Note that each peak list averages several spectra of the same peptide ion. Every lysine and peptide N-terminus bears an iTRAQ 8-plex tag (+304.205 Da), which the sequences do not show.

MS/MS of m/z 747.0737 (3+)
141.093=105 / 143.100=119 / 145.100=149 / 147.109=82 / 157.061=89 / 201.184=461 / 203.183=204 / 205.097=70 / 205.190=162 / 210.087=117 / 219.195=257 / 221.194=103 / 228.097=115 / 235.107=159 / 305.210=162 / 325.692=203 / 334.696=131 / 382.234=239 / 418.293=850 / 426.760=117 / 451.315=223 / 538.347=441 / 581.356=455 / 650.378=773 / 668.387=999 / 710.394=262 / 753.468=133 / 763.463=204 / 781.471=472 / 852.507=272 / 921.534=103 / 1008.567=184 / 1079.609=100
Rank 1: LYSIASSAIGDFGDSK
Conf.: very high
Alternative assignments: -
Modified residues: only the fixed ones
Theoretical neutral mass: 2238.1993 Da
Matched intensity: 66%
Bond coverage: 8 of 15
From protein: Ferredoxin--NADP reductase, leaf isozyme 1, chloroplastic (LFNR1, Q9FKW6)
Protein positions: 140-155
Species: Arabidopsis thaliana
Order taken from the database: S6-F12, G13-D14
Interpreted peaks:
* 205.097 = int. FG
* 305.210 = whole tag
* 418.293 = b1
* 451.315 = y1
* 538.347 = y2
* 581.356 = b2
* 650.378 = b3-18
* 668.387 = b3
* 710.394 = y4
* 753.468 = a4
* 763.463 = b4-18
* 781.471 = b4
* 852.507 = b5
* 921.534 = b6-18
* 1008.567 = b7-18

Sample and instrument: The origin of the sample is Arabidopsis thaliana. The spectra were recorded with HCD fragmentation.